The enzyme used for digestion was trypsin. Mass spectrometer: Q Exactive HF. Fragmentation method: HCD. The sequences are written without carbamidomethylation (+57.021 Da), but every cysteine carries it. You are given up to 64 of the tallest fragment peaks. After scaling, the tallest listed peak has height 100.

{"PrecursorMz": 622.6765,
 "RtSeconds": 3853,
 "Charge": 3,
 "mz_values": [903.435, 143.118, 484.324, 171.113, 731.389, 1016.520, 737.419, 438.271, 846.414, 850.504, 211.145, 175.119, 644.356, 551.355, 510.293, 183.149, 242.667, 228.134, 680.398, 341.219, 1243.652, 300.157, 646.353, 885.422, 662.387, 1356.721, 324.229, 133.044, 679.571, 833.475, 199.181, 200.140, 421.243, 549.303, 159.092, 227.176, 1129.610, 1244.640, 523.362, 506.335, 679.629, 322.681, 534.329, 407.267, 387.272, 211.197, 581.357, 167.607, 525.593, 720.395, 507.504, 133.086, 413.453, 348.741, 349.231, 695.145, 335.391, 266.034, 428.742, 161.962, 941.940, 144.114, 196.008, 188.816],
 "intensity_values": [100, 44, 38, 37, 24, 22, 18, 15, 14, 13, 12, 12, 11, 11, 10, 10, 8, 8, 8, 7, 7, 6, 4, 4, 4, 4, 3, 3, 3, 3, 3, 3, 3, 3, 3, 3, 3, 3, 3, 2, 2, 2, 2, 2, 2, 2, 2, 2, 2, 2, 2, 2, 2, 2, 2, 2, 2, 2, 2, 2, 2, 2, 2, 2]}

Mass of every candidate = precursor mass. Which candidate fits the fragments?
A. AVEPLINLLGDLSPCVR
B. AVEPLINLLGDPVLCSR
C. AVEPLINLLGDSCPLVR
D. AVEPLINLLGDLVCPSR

The answer is C, AVEPLINLLGDSCPLVR.

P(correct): 99%
What each peak is:
133.044,Imm-C(cam)
143.118,a2+
171.113,b2+
175.119,y1+
183.149,internal PL-CO
199.181,internal LI-CO
200.140,internal IN-CO
211.145,internal PL
227.176,internal LI
228.134,internal IN
242.667,y4++
300.157,b3+
322.681,y5++
324.229,internal PLI
341.219,internal LIN
387.272,y3+
438.271,internal PLIN
484.324,y4+
510.293,b5+
551.355,internal PLINL
644.356,y5+
720.395,b7-NH3+
731.389,y6+
737.419,b7+
833.475,b8-NH3+
846.414,y7+
850.504,b8+
885.422,y8-H2O+
903.435,y8+
1016.520,y9+
1129.610,y10+
1243.652,y11+
1356.721,y12+